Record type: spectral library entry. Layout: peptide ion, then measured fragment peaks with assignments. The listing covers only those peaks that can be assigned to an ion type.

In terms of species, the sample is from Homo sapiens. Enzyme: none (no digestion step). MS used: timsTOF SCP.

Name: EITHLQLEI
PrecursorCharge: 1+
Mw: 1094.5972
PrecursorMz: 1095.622
mz,Rel. Int.,Ion
242.1520,7,int. LQ
379.2130,5,int. HLQ
453.2420,9,a4
463.2350,19,b4-H2O
481.2410,55,b4
566.3330,26,a5
576.3220,13,b5-H2O
594.3270,41,b5
694.3870,8,a6
705.3720,18,b6-NH3
722.3860,100,b6
752.4310,29,y6
807.4820,11,a7
817.4640,13,b7-H2O
835.4750,46,b7
853.4840,10,y7
946.5190,4,b8-H2O
964.5220,17,b8
1077.6040,12,parent-H2O
Estimated confidence: 99%

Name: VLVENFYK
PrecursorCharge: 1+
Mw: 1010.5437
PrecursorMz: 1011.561
mz,Rel. Int.,Ion
213.1620,14,b2
312.2300,17,b3
343.1670,31,int. VEN
425.1900,27,int. NFY
457.2470,100,y3
490.2360,27,int. VENF
538.2830,47,b5-NH3
555.3160,53,b5
571.2890,61,y4
682.3160,30,y5-H2O
700.3350,79,y5
702.3840,82,b6
782.3840,21,y6-NH3
799.3990,58,y6
Estimated confidence: 99%

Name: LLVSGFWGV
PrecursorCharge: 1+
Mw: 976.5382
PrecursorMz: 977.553
mz,Rel. Int.,Ion
292.1330,28,int. SGF
326.2440,12,b3
361.1920,44,y3
413.2720,16,b4
448.1990,17,int. GFWG
452.2830,16,b5-H2O
470.3050,27,b5
478.2120,50,int. SGFW
508.2600,16,y4
589.3710,61,a6
599.3590,18,b6-H2O
617.3700,100,b6
634.3030,23,y6-H2O
652.3140,19,y6
751.3780,26,y7
775.4580,43,a7
803.4450,45,b7
860.4730,36,b8
Estimated confidence: 99%

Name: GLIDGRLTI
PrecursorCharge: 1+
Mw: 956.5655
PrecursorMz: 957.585
mz,Rel. Int.,Ion
485.3090,3,y4-NH3
559.3580,100,y5
584.3520,4,a6
594.3270,6,b6-H2O
595.3210,12,b6-NH3
612.3520,33,b6
657.3540,11,y6-NH3
697.4290,3,a7
708.4030,10,b7-NH3
725.4280,11,b7
798.4880,5,a8
808.4530,4,b8-H2O
809.4620,9,b8-NH3
826.4840,8,b8
940.5480,9,parent-NH3
Estimated confidence: 98%